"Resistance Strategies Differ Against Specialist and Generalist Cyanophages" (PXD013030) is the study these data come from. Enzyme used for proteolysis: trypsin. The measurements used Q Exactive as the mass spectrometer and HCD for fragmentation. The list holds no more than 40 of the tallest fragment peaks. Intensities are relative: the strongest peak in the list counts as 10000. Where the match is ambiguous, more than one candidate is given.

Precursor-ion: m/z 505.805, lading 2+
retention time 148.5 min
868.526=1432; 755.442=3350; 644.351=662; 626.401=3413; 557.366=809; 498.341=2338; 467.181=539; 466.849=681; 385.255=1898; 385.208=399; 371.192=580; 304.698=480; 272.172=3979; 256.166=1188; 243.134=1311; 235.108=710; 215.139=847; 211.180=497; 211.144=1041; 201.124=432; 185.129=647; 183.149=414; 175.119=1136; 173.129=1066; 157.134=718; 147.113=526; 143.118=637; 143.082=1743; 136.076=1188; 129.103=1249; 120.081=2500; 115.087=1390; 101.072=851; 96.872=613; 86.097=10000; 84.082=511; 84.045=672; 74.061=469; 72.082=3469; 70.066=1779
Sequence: AALEQLLPR
Probability: 0.99
Modified residues: none; Monoisotopic mass: 1009.5920 Da; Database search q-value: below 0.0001; Order not shown by the fragments: none
Matched peaks: 70.066 immonium P | 84.045 immonium E-H2O | 86.097 immonium L/I | 101.072 immonium Q | 115.087 a2 | 143.082 b2 | 157.134 int AL-CO | 175.119 y1 | 183.149 int LP-CO | 185.129 int AL | 211.144 int LP | 215.139 int LE-CO | 243.134 int LE | 256.166 b3 | 272.172 y2 | 371.192 int LEQ | 385.208 b4 | 385.255 y3 | 498.341 y4 | 626.401 y5 | 755.442 y6 | 868.526 y7